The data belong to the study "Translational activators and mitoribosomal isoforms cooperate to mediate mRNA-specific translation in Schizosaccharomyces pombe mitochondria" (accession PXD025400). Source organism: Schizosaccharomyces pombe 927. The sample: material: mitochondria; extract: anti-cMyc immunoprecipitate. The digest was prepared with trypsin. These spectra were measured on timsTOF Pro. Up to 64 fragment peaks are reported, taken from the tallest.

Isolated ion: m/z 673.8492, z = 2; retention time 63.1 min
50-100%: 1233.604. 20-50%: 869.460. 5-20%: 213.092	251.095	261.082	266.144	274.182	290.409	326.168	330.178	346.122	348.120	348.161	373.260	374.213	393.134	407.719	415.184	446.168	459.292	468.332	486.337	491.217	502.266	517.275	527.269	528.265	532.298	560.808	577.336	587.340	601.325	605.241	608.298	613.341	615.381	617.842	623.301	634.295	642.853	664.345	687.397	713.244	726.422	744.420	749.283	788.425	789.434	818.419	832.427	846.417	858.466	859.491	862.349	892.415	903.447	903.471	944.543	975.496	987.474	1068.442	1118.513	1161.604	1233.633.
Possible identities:
1) IPDYNEEIVVR | very strong
PTMs: none
Formula: C60H95N15O20
Monoisotopic mass: 1345.6878 Da
Precursor error: -2.9 ppm
Intensity explained: 32%
Protein's organism: Schizosaccharomyces pombe
Order not shown by the fragments: P2-D3, V10-R11
Marked peaks:
y(2)+	274.182
y(3)+	373.260
y(4)+	486.337
y(5)+	615.381
y(6)+	744.420
y(7)+	858.466
y(10)+	1233.604
b(3)+	326.168
y(6)-H2O+	726.422
y(8)-H2O++	502.266
y(10)-H2O++	608.298